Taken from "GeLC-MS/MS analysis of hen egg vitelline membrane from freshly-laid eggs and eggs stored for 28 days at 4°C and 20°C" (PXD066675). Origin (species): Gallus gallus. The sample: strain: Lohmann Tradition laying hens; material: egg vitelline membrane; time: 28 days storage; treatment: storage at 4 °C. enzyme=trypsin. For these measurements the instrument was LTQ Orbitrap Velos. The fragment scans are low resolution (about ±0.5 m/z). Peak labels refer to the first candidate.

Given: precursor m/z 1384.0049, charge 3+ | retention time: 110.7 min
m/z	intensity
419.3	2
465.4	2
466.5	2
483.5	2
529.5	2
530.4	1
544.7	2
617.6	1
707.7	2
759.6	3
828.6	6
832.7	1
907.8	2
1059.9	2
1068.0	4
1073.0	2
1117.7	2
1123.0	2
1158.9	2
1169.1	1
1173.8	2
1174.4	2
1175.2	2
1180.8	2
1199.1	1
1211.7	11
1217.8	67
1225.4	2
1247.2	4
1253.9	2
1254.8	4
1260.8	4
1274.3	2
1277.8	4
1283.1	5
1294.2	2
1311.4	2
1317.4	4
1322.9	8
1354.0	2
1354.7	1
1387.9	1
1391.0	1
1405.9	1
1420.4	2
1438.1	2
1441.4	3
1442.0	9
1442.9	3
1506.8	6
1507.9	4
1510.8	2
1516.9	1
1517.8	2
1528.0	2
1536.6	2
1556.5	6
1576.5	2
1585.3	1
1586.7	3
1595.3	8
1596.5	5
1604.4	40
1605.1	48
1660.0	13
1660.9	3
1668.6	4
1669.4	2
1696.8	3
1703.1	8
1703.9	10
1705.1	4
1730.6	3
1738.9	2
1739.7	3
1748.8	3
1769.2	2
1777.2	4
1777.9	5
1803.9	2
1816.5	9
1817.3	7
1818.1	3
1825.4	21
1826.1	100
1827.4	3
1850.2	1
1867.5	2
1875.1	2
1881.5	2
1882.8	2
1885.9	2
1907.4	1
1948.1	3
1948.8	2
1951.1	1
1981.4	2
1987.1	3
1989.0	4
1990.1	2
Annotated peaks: y11+ = 1277.8; y13+ = 1506.8; y17+ = 1987.1; y20++ = 1173.8; y21++ = 1247.2; y25++ = 1441.4; y28++ = 1604.4; y29++ = 1668.6; y31++ = 1777.2; y32++ = 1825.4; b15+ = 1586.7; y28-H2O++ = 1595.3; y32-H2O++ = 1816.5; y32-H2O+++ or y32-NH3+++ = 1211.7; b24++ or y35+++ = 1322.9; y13+ isotope = 1507.9
Plausible peptides: {"LASTQPGC[+57.0215]QPTQTTDAFVLFHFPVTQC[+57.0215]GTTVQVIEDR": "99%"}
Formula: C181H281N49O59S2
Calculated monoisotopic mass: 4148.9936 Da
Matched intensity: 23%
Backbone bonds with an ion: 11 of 36
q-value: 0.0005
Protein: Zona pellucida glycoprotein 1 (ZP1, A0A8V0Z7G6)
Residues the ladder does not order: L1-Q5, G7-C8, P10-Q12, T13-D15, V18-F20, H21-V24, T25-Q26, C27-R37